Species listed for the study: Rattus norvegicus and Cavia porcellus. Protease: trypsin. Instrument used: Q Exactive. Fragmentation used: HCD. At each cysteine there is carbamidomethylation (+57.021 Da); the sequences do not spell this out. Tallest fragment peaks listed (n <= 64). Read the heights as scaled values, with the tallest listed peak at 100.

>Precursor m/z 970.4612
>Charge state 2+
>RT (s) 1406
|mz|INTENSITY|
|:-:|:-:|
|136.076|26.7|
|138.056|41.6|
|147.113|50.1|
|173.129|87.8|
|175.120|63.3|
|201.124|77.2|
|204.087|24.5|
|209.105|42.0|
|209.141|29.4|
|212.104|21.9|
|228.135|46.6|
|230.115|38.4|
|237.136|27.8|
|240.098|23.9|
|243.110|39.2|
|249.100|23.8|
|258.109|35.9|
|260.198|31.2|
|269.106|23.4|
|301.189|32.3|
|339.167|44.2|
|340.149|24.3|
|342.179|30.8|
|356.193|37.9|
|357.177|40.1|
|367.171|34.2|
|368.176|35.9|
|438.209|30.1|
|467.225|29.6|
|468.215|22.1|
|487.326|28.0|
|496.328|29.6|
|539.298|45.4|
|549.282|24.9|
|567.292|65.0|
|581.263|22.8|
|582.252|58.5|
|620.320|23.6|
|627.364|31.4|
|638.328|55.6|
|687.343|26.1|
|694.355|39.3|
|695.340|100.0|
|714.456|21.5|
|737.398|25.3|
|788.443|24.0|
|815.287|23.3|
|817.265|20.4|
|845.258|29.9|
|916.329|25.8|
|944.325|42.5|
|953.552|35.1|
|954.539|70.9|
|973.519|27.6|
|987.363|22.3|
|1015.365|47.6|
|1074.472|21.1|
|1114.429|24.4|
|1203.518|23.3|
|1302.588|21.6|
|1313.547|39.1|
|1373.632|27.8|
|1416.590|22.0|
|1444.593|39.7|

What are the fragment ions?
- 147.113: y1 +K
- 260.198: y2 +L
- 496.328: y4 +HV
- 627.364: y5 +M
- 1074.472: y9
- 1203.518: y10 +E
- 1302.588: y11 +V
- 1373.632: y12 +A
- 201.124: b2 +TV
- 567.292: b5 +TQH
- 638.328: b6 +A
- 737.398: b7 +V
- 1313.547: b12
- 1444.593: b13 +M
- 549.282: b5-H2O
- 620.320: b6-H2O
- 173.129: a2
- 539.298: a5
- 1416.590: a13
- 357.177: internal AVEG
- 367.171: internal TQH
- 368.176: internal MHV
- 438.209: internal TQHA

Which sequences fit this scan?
TVTQHAVEGDCDMHVLK [99%]